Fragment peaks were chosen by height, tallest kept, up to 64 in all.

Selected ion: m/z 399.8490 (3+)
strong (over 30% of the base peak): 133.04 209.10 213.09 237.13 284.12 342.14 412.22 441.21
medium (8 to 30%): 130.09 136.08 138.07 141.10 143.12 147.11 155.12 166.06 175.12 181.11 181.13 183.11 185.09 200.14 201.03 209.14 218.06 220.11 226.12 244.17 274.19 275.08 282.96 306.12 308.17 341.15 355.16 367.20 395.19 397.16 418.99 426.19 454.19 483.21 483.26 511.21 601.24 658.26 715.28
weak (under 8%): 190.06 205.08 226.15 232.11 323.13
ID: KAPDAGGC[+57.0215]VHAD (0.99)
Molecular formula: C48H76N16O18S
Calculated mass: 1196.5244 Da
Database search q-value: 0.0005
From protein: Fibrinogen beta chain (FGB, F6PH38)
Taxon: Equus caballus
Measured neutral mass: 1196.525 Da
Cleavage: one end was not made by the enzyme
Order not shown by the fragments: K1-A2, P3-D4, A11-D12
Peak assignments:
205.08  y2
342.14  y3
441.21  y4
601.24  y5
658.26  y6
715.28  y7
200.14  b2
412.22  b4
483.26  b5
183.11  b2-NH3
395.19  b4-NH3
275.08  internal GGC[+57.0215]
284.12  internal APD
308.17  internal VHA
341.15  internal PDAG
355.16  internal APDA
397.16  internal C[+57.0215]VH
454.19  internal GC[+57.0215]VH
133.04  Imm-C(cam)

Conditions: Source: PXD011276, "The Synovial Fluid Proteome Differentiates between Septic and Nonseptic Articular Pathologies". The origin of the sample is Equus caballus. Proteolytic enzyme: trypsin. Instrument of acquisition: Q Exactive.